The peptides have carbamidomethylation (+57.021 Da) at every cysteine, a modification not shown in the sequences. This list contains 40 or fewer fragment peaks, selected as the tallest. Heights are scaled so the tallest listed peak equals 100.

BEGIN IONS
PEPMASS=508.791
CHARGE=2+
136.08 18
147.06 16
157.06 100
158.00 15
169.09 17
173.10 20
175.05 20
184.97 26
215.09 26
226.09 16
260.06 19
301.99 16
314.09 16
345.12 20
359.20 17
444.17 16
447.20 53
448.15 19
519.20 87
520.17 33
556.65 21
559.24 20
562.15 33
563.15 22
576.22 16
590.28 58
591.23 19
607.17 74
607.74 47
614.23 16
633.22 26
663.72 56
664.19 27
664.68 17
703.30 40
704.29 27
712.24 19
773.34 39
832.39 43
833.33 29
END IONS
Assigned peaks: 147.06 y1 | 157.06 a2 | 184.97 b2 | 260.06 y5 2+ | 314.09 b3 | 519.20 y5 | 520.17 y5 isotope | 590.28 y6 | 591.23 y6 isotope | 703.30 y7 | 832.39 y8 | 833.33 y8 isotope
Best hit: AIEIAPAGFK - 99%
Modified residues: none
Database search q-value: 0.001
Observed mass: 1015.567 Da
Stretches of unproven order: A1-I2, P6-F9

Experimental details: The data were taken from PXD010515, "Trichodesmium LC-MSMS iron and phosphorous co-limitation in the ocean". Sample: Trichodesmium erythraeum IMS101. The sample: strain: IMS101. Peptides were generated by digestion with trypsin. The spectra were recorded on Orbitrap Fusion. Fragment tolerance: 0.5 m/z.